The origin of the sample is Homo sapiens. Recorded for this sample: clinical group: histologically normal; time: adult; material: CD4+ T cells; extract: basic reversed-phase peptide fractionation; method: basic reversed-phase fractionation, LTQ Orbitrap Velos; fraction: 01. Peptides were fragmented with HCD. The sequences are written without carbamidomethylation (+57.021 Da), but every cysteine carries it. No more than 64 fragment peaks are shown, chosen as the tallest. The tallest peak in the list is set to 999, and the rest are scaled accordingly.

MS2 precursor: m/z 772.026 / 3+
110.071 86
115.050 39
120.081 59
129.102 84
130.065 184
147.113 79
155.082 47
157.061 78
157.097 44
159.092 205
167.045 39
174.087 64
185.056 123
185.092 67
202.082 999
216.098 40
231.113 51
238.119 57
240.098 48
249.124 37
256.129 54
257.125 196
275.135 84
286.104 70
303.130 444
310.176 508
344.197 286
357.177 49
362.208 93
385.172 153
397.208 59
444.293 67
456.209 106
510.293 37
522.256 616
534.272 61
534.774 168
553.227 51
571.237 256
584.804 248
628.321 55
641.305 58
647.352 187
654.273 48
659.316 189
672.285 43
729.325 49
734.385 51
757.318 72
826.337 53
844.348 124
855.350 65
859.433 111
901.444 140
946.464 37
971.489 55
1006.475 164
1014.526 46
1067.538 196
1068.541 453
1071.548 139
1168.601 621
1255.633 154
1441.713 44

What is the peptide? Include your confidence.
SNTPSAEADWSPGLELHPDYK
Estimated confidence: very high
Other possibilities: none close

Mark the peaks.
{"b2": 202.082, "y10": 1168.601, "y4": 522.256, "y2": 310.176, "b3": 303.130, "PSAEAD internal": 571.237, "y10++": 584.804, "Imm-W": 159.092, "y5": 659.316, "PGLELH internal": 647.352, "y18++": 1006.475, "y11": 1255.633, "PSAE internal": 385.172, "y7": 901.444, "y9": 1071.548, "b2-NH3": 185.056, "PSAEA internal": 456.209, "Imm-H": 110.071, "a3": 275.135, "y1-H2O": 129.102, "y1": 147.113, "b3-NH3": 286.104, "PS internal": 185.092, "b9-H2O": 855.350, "a2": 174.087, "PGLE internal": 397.208, "y5-H2O": 641.305, "PSA-H2O internal": 238.119, "y11++": 628.321, "PSA internal": 256.129, "TPSA internal": 357.177, "PG internal": 155.082, "y8": 1014.526, "PS-CO internal": 157.097, "y12": 1441.713, "NT internal": 216.098, "PGLEL internal": 510.293}

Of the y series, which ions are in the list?
y1, y2, y4, y5, y7, y8, y9, y10, y11, y12 and y18.